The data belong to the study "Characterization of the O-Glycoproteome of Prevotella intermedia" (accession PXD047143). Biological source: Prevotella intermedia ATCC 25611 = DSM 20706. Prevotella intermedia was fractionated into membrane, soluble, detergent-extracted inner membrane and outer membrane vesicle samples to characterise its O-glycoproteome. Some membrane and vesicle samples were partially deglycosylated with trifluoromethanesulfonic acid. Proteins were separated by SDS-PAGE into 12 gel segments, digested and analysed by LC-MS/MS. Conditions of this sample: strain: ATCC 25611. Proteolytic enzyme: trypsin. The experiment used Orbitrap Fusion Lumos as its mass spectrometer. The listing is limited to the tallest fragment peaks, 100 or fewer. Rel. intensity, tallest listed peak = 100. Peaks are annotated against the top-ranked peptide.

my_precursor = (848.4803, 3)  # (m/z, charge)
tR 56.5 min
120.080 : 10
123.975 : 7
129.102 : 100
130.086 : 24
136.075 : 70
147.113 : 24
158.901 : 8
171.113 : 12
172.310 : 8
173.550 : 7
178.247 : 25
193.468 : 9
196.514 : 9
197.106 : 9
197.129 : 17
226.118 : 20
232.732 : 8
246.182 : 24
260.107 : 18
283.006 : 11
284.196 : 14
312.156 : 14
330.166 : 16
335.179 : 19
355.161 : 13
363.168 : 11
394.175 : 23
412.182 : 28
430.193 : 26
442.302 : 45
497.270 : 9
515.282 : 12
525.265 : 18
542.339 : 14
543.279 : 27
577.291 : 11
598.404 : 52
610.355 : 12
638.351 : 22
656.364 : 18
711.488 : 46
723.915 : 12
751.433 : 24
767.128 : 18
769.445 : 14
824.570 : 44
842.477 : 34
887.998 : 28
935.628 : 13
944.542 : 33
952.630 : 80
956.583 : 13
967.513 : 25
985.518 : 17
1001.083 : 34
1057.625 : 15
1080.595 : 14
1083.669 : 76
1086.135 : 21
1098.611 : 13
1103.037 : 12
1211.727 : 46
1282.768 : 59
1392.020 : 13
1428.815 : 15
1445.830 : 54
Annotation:
129.10	y(1)-H2O+
130.09	y(1)-NH3+
136.08	immonium Y
147.11	y(1)+
171.11	int. GL
197.13	int. PV
246.18	y(2)+
260.11	int. QM
284.20	int. GLL
312.16	int. LDT-H2O
330.17	int. LDT
355.16	b(3)-H2O+
363.17	int. YAQ
412.18	b(4)-H2O+
430.19	b(4)+
442.30	y(4)+
515.28	a(5)+
525.27	b(5)-H2O+
542.34	y(9)++
543.28	b(5)+
598.40	y(5)+
638.35	b(6)-H2O+
656.36	b(6)+
711.49	y(6)+
751.43	b(7)-H2O+
767.13	y(20)+++
769.45	b(7)+
824.57	y(7)+
842.48	precursor-H2O+++
888.00	y(15)++
944.54	y(16)++
952.63	y(8)+
967.51	b(9)-H2O+
985.52	b(9)+
1001.08	y(17)++
1057.63	y(18)++
1080.60	b(10)-H2O+
1083.67	y(9)+
1086.14	y(19)++
1098.61	b(10)+
1211.73	y(10)+
1282.77	y(11)+
1428.82	y(12)-NH3+
1445.83	y(12)+
Candidate sequences:
* EDKGLLLDTLYAQMQLLRPVVK, probability 99%
PTMs: none
Chemical formula: C115H195N29O33S
Intensity explained: 83%
Backbone bonds with an ion: 18 of 21
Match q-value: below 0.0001
Order taken from the database: E1-D2, D8-T9, P19-V20